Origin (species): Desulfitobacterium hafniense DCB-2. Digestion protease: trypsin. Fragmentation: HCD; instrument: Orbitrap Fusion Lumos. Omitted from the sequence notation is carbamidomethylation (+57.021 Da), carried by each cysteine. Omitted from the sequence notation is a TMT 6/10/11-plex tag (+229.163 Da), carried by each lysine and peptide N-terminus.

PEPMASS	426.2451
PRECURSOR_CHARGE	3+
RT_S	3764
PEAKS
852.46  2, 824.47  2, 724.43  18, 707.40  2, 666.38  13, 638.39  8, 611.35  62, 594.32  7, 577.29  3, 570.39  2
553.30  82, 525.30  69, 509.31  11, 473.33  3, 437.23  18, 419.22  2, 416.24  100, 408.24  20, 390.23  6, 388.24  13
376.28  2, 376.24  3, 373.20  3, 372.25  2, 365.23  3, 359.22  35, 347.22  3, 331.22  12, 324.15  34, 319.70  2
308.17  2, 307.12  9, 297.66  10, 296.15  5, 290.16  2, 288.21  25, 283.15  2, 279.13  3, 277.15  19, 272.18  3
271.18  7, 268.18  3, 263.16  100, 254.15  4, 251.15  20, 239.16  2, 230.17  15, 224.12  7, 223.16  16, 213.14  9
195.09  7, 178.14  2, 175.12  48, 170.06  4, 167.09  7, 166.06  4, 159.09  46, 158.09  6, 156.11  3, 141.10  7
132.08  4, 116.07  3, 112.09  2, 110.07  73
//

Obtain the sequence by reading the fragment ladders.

The neutral mass is 1275.713 Da for the 3+ precursor at m/z 426.2451.

y series, reading in from the C-terminus, initial value water plus a proton (19.018):
y1 175.12: +156.10 = R
y2 288.21: +113.09 = L/I
y4 611.35: +323.14 = possibly H + W
y5 724.43: +113.08 = L/I
Going from the last y ion to the whole peptide (MH+): 552.29 = possibly H + W, after taking off the terminal +229.16

Starting from a proton (1.007), the b series reads from the N-terminus:
b1 359.22: +358.21 = E with the terminal +229.16
b2 416.24: +57.02 = G
b3 553.30: +137.06 = H
b4 666.38: +113.08 = L/I
b5 852.46: +186.08 = W
Difference between MH+ less water and the last b ion: 406.25 = residues not identified by this step

Between the cleavages of b 852.46 and y 288.21, by the precursor mass: 137.06 = H

EGHLWHLR is the matched peptide, and its calculated mass is 1275.704 Da. The mass differences alone cannot distinguish L from I.

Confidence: high, 99%
Explained peaks: 110.07 [immonium H]; 112.09 [immonium R-NH3]; 158.09 [y1-NH3]; 159.09 [immonium W]; 167.09 [internal GH-CO]; 175.12 [y1]; 195.09 [internal GH]; 213.14 [y3²⁺]; 223.16 [internal HL-CO]; 230.17 [whole tag]; 251.15 [internal HL]; 271.18 [y2-NH3]; 277.15 [b3²⁺]; 288.21 [y2]; 296.15 [internal WH-CO]; 297.66 [y4-NH3²⁺]; 308.17 [internal GHL]; 324.15 [internal WH]; 331.22 [a1]; 359.22 [b1]; 388.24 [a2]; 408.24 [y3-NH3]; 416.24 [b2]; 437.23 [internal HLW]; 525.30 [a3]; 553.30 [b3]; 594.32 [y4-NH3]; 611.35 [y4]; 638.39 [a4]; 666.38 [b4]; 707.40 [y5-NH3]; 724.43 [y5]; 824.47 [a5]; 852.46 [b5]